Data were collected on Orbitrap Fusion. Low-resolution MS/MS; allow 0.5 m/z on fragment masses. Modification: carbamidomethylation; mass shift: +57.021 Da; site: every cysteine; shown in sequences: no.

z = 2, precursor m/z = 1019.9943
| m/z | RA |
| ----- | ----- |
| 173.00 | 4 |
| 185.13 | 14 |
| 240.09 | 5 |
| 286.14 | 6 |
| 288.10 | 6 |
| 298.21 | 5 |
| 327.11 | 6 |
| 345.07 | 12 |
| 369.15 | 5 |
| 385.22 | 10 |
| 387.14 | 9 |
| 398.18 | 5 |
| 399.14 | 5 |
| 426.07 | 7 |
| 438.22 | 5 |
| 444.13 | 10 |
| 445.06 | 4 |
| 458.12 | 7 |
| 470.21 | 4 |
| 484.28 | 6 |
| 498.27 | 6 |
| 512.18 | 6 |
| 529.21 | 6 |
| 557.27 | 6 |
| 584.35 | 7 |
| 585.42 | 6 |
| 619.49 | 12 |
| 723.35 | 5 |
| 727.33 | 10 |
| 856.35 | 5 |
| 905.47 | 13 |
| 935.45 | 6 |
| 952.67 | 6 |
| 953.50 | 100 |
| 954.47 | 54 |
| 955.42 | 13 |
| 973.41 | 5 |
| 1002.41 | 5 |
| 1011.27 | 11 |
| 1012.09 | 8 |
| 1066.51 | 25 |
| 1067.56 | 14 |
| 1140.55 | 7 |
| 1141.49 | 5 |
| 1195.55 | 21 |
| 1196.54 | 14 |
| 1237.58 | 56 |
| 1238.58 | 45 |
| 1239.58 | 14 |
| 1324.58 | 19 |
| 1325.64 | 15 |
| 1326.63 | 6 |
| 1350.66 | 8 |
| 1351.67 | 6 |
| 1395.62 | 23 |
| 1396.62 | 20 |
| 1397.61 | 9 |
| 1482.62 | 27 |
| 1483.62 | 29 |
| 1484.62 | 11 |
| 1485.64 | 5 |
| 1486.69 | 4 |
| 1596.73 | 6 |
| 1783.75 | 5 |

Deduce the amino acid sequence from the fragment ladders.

The precursor's neutral mass is 2037.974 Da, given m/z 1019.9943 and charge 2+.

For the y series, read from the C-terminus and start from water plus a proton (19.018):
y 185.13: +166.11 = unidentified residues
y 298.21: +113.08 = L/I
y 385.22: +87.01 = S
y 484.28: +99.06 = V
y 727.33: +243.05 = a gap, perhaps D + K/Q, or E + N, or G + W, or R + S
y 856.35: +129.02 = E
y 953.50: +97.15 = P
y 1066.51: +113.01 = L/I
y 1195.55: +129.04 = E
y 1324.58: +129.03 = E
y 1395.62: +71.04 = A
y 1482.62: +87.00 = S
Going from the last y ion to the whole peptide (MH+): 556.36 = unidentified residues

The b-ion series, read from the N-terminus, with a start of 1.007 (one proton):
b 444.13: +443.12 = unidentified residues
b 557.27: +113.14 = L/I
b 973.41: +416.14 = unidentified residues

These singly charged ions give only part of the sequence: {443.12}LSAEELPE{243.05}VSL{166.11}. L is written for L/I.

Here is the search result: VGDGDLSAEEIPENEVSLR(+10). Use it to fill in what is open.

- VGDGD: calculated 443.165, observed 443.12
- NE: calculated 243.086, observed 243.05
- R(+10): calculated 166.109, observed 166.11
The whole peptide comes to 2037.973 Da, against 2037.974 measured.

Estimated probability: 98%
Fragment matches:
y1 +R(+10) 185.13
y2 +L 298.21
y3 +S 385.22
y4 +V 484.28
y6 +NE 727.33
y7 +E 856.35
y8 +P 953.50
y9 +I 1066.51
y10 +E 1195.55
y11 +E 1324.58
y12 +A 1395.62
y13 +S 1482.62
b5 444.13
b6 +L 557.27
b10 973.41
y8-H2O 935.45
b5-H2O 426.07
a6 529.21
b5 iso1 445.06
y8 iso1 954.47
y9 iso1 1067.56
y10 iso1 1196.54
y11 iso1 1325.64
y12 iso1 1396.62
y13 iso1 1483.62